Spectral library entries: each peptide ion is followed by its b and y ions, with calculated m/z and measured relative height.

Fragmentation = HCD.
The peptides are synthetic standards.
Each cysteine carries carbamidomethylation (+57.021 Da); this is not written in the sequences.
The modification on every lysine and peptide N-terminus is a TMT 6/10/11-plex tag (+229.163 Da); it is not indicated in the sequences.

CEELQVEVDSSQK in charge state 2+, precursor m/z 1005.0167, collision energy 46
376.276;23 <y1>
390.201;40 <b1>
504.334;10 <y2>
519.243;50 <b2>
591.366;9 <y3>
648.286;100 <b3>
678.398;19 <y4>
761.370;37 <b4>
793.425;6 <y5>
889.429;41 <b5>
988.497;9 <b6>
1021.536;5 <y7>
1117.540;5 <b7>
1120.605;3 <y8>
1331.635;2 <b9>

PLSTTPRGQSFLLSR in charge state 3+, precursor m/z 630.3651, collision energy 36
175.119;100 <y1>
262.151;14 <y2>
375.235;11 <y3>
440.307;21 <b2>
488.319;11 <y4>
491.798;15 <b7(2+)>
520.309;4 <b8(2+)>
527.339;21 <b3>
580.830;23 <y10(2+)>
627.854;33 <b10(2+)>
628.387;40 <b4>
635.388;15 <y5>
681.878;10 <y12(2+)>
701.388;54 <b11(2+)>
722.420;29 <y6>
725.394;22 <y13(2+)>
729.434;43 <b5>
757.930;70 <b12(2+)>
781.936;16 <y14(2+)>
814.472;33 <b13(2+)>
850.478;18 <y7>
857.988;49 <b14(2+)>
907.500;49 <y8>

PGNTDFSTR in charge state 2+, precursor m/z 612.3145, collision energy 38
175.119;51 <y1>
276.167;6 <y2>
363.199;6 <y3>
384.244;5 <b2>
498.287;12 <b3>
510.267;100 <y4>
599.335;7 <b4>
625.294;4 <y5>
714.362;87 <b5>
726.342;3 <y6>
840.385;3 <y7>
861.430;13 <b6>
897.406;6 <y8>
948.462;11 <b7>

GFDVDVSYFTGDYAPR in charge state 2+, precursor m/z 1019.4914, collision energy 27
175.119;4 <y1>
272.172;10 <y2>
287.192;7 <b1>
343.209;5 <y3>
434.260;10 <b2>
506.272;100 <y4>
549.287;71 <b3>
621.299;2 <y5>
648.355;13 <b4>
678.321;3 <y6>
763.382;51 <b5>
779.368;5 <y7>
862.451;14 <b6>
926.437;5 <y8>
949.483;8 <b7>
1089.500;5 <y9>
1112.546;5 <b8>
1176.532;9 <y10>
1259.615;3 <b9>
1275.600;21 <y11>
1360.662;2 <b10>
1390.627;4 <y12>
1489.696;12 <y13>
1532.711;16 <b12>
1604.723;2 <y14>
1766.811;1 <b14>

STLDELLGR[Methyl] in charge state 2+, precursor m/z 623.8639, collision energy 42
189.135;100 <y1>
246.156;16 <y2>
317.202;30 <b1>
359.240;10 <y3>
418.250;30 <b2>
472.324;27 <y4>
531.334;18 <b3>
601.367;49 <y5>
646.361;70 <b4>
716.394;7 <y6>
775.404;61 <b5>
829.478;4 <y7>
888.488;22 <b6>
930.525;4 <y8>
1001.572;7 <b7>